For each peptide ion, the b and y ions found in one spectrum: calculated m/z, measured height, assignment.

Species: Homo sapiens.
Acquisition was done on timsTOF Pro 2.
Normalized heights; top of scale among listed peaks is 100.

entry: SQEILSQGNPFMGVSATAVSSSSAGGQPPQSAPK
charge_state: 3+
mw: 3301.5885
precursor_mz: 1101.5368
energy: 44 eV
mz: [724.3988, 458.2245, 571.3086, 244.1656, 966.5003, 315.2027, 658.3406, 778.3892, 1037.5375, 1423.1929, 957.4636, 345.1405, 402.2347, 786.3992, 957.4818, 627.3461, 1211.6014, 843.4207, 1201.5848, 909.4789, 852.4574, 1488.7151]
h: [100, 50, 49, 48, 48, 45, 44, 40, 35, 35, 33, 31, 31, 29, 28, 28, 27, 27, 24, 22, 10, 6]
label: ["y7", "b4", "b5", "y2", "y10", "y3", "b6", "y17^2", "y11", "y30^2", "b9", "b3", "y4", "b7", "y21^2", "y6", "y13", "b8", "b11", "y9", "y8", "b14"]

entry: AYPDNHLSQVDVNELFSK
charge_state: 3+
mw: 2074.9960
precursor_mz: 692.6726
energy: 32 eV
mz: [921.4550, 921.9365, 951.4782, 235.1077, 381.2133, 369.1951, 737.3828, 525.7769, 563.2698, 623.3399, 898.4053, 234.1448, 494.2973, 1026.4640, 836.4512, 815.4152, 1178.6052, 633.3223, 698.2892, 1050.5466, 1002.9867, 872.9286, 1265.6372]
h: [100, 77, 49, 30, 29, 21, 21, 21, 20, 19, 17, 17, 17, 17, 16, 16, 14, 14, 14, 14, 13, 12, 12]
label: ["y16^2", "b16^2", "y8", "b2", "y3", "y6^2", "y6", "y9^2", "b10^2", "y5", "b8", "y2", "y4", "b9", "y7", "y14^2", "y10", "y11^2", "b6", "y9", "y17^2", "y15^2", "y11"]

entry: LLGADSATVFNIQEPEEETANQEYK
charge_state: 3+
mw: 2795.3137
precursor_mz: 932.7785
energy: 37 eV
mz: [669.2964, 1089.5575, 355.2340, 310.1761, 1034.4789, 733.8177, 797.8470, 984.9447, 1257.0693, 556.2487, 557.2930, 620.7700, 470.2609, 1111.4902, 628.3301, 828.4462, 752.3574, 1337.5856, 681.3203, 853.4050, 567.2773, 982.4476, 975.5146, 1202.6416, 854.3890, 1466.6282, 729.3777, 1330.7002, 1594.6868]
h: [100, 45, 41, 40, 39, 39, 38, 36, 34, 33, 33, 27, 27, 25, 23, 18, 18, 17, 17, 16, 16, 16, 15, 12, 12, 12, 11, 3, 2]
label: ["y11^2", "b11", "b4", "y2", "y17^2", "y12^2", "y13^2", "y16^2", "y22^2", "y9^2", "b6", "y10^2", "b5", "y9", "b7", "b9", "y6", "y11", "y5", "y7", "y4", "y8", "b10", "b12", "y14^2", "y12", "b8", "b13", "y13"]

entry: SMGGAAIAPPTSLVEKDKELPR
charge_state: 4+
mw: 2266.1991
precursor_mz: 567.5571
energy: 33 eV
mz: [804.9514, 756.4250, 642.3933, 707.8986, 757.4203, 1014.5579, 514.2984, 657.3748, 475.1970, 840.4700, 885.5153, 385.2558, 404.1598, 443.2613, 588.2810, 1113.6262, 897.0120, 613.8588, 507.7826, 321.7003, 968.0491, 276.1013, 659.3181, 756.3709, 1226.7103, 379.2138, 996.5599, 272.1717, 1511.8428, 1414.7900, 1313.7423, 557.3168]
h: [100, 70, 45, 34, 28, 26, 25, 22, 19, 16, 16, 15, 15, 15, 15, 14, 13, 13, 12, 10, 9, 8, 8, 7, 7, 6, 6, 6, 5, 5, 4, 2]
label: ["y14^2", "y13^2", "y5", "y12^2", "y6", "y8", "y4", "y11^2", "b6", "y15^2", "y7", "y3", "b5", "y7^2", "b7", "y9", "y16^2", "y10^2", "y8^2", "y5^2", "y18^2", "b3", "b8", "b9", "y10", "y6^2", "y19^2", "y2", "y13", "y12", "y11", "y9^2"]

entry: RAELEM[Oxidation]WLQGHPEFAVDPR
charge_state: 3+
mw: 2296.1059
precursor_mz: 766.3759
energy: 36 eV
mz: [272.1717, 684.3299, 615.8004, 523.2604, 1013.4780, 906.4303, 228.1455, 599.3148, 746.3502, 797.3776, 930.4680, 1173.5721, 466.7184, 1367.6525, 1045.5135]
h: [100, 87, 83, 69, 66, 53, 49, 45, 40, 37, 28, 27, 23, 13, 12]
label: ["y2", "b11^2", "b10^2", "b8^2", "b17^2", "b15^2", "b2", "b5", "b6", "b13^2", "y8", "b9", "b7^2", "b11", "b8"]

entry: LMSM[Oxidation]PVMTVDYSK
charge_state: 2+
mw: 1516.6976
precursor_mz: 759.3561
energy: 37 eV
mz: [843.3917, 712.3512, 675.3204, 806.3609, 479.1992, 576.2520, 332.1638, 1039.5128, 942.4601, 512.2351, 1186.5482]
h: [100, 64, 50, 47, 45, 42, 41, 30, 28, 23, 19]
label: ["y7", "y6", "b6", "b7", "b4", "b5", "b3", "y9", "y8", "y4", "y10"]

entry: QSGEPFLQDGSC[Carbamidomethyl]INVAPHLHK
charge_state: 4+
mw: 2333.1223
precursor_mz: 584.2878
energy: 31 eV
mz: [724.3592, 801.4730, 631.3674, 666.8457, 646.2831, 534.3147, 499.2147, 702.4045, 273.1194, 402.1619, 788.3884, 1028.6000, 915.5159, 759.3672, 397.2558, 284.1717, 1188.6306]
h: [100, 86, 78, 72, 62, 55, 53, 50, 47, 40, 37, 36, 35, 33, 31, 29, 13]
label: ["y13^2", "y7", "y5", "y12^2", "b6", "y4", "b5", "y6", "b3", "b4", "y14^2", "y9", "y8", "b7", "y3", "y2", "y10"]

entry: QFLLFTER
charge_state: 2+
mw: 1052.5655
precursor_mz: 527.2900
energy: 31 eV
mz: [405.2092, 552.2776, 389.2183, 665.3617, 778.4457]
h: [100, 83, 36, 33, 19]
label: ["y3", "y4", "b3", "y5", "y6"]

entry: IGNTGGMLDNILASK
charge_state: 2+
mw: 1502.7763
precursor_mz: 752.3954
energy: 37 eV
mz: [744.3709, 234.1448, 500.2463, 859.3978, 1118.5874, 386.2034, 418.2660, 760.4199, 645.3930, 873.5040, 305.1819, 631.2868, 443.2249, 1219.6351, 973.4407, 1270.6460, 1086.5248, 531.3501, 1004.5445, 1390.6995, 1061.5659]
h: [100, 53, 52, 52, 51, 47, 45, 44, 42, 42, 41, 41, 40, 40, 38, 35, 32, 26, 21, 19, 13]
label: ["b8", "y2", "b6", "b9", "y11", "b4", "y4", "y7", "y6", "y8", "y3", "b7", "b5", "y12", "b10", "b13", "b11", "y5", "y9", "y14", "y10"]

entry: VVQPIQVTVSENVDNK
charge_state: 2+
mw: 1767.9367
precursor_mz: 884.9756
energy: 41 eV
mz: [327.2027, 376.1827, 475.2511, 665.3981, 904.4371, 537.3395, 1104.5531, 589.2940, 1442.7485, 805.3687, 1005.4847, 1393.7686, 764.4665, 1232.6117, 718.3366]
h: [100, 92, 88, 78, 74, 50, 45, 40, 39, 38, 37, 36, 30, 22, 5]
label: ["b3", "y3", "y4", "b6", "y8", "b5", "y10", "y5", "y13", "y7", "y9", "b13", "b7", "y11", "y6"]